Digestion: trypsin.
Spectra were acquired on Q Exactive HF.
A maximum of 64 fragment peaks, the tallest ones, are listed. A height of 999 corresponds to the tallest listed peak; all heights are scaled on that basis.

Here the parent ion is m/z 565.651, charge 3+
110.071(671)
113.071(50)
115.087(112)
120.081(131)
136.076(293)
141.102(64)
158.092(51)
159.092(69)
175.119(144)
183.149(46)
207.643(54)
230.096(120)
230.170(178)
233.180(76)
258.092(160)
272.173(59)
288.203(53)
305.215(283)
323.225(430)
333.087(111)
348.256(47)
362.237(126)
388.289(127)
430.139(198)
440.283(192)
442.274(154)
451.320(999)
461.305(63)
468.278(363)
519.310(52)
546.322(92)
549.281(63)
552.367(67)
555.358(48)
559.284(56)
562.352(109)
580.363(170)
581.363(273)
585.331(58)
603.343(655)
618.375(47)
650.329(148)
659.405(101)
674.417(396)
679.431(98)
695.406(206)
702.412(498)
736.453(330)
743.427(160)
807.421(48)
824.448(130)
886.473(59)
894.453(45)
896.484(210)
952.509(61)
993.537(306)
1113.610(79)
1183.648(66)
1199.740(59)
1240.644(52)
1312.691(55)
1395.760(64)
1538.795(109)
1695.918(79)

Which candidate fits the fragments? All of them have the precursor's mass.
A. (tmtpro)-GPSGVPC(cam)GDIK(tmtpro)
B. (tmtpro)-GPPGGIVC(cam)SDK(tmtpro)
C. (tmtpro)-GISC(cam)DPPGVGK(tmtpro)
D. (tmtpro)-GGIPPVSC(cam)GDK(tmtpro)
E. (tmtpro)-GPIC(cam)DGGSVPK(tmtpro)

Answer: A ((tmtpro)-GPSGVPC(cam)GDIK(tmtpro)). Matched b and y ions stand at 9 for A, 2 for B, 3 for C, 2 for D and 2 for E.

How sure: 99%
Matched peaks: {"305.22": "whole tag", "333.09": "internal-C(cam)GD", "362.24": "b_1", "430.14": "internal-PC(cam)GD", "451.32": "y_1", "546.32": "b_3", "585.33": "b_4-H2O", "603.34": "b_4", "674.42": "a_5", "679.43": "y_3", "702.41": "b_5", "736.45": "y_4", "896.48": "y_5", "993.54": "y_6"}